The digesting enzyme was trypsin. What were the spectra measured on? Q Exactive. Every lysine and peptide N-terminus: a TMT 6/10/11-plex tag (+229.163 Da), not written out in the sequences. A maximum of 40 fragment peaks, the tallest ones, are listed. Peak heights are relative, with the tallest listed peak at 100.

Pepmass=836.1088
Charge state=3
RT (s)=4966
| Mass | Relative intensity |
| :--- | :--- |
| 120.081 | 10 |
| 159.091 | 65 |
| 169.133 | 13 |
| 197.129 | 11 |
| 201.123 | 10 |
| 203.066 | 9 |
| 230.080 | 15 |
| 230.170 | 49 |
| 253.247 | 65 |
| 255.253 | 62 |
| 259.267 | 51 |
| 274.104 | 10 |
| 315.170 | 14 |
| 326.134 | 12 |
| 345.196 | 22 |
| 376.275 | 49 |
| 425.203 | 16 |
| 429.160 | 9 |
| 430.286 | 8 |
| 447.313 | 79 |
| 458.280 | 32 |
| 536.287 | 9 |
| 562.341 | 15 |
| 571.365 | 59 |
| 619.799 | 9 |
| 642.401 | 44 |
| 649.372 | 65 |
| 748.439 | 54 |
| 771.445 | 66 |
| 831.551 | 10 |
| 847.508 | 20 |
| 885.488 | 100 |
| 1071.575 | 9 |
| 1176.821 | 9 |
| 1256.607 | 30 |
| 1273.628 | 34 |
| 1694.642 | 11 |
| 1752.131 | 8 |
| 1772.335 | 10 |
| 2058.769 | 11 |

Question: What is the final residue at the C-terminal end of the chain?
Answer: K, that is, lysine.

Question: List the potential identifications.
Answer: DLLAENWSDISDAVVSDAK (0.99)

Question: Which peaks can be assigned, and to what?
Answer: 159.091 [immonium W], 201.123 [int. IS], 203.066 [int. SD], 230.170 [tag ion], 274.104 [int. SDA], 345.196 [b1], 376.275 [y1], 430.286 [a2], 447.313 [y2], 458.280 [b2], 562.341 [y3], 571.365 [b3], 642.401 [b4], 649.372 [y4], 748.439 [y5], 771.445 [b5], 847.508 [y6], 885.488 [b6], 1071.575 [b7], 1256.607 [b9-NH3], 1273.628 [b9]

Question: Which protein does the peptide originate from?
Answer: Succinate dehydrogenase subunit 5, mitochondrial (KIW84_060315, A0A9D5A0T2, Pisum sativum), residues 91 to 109.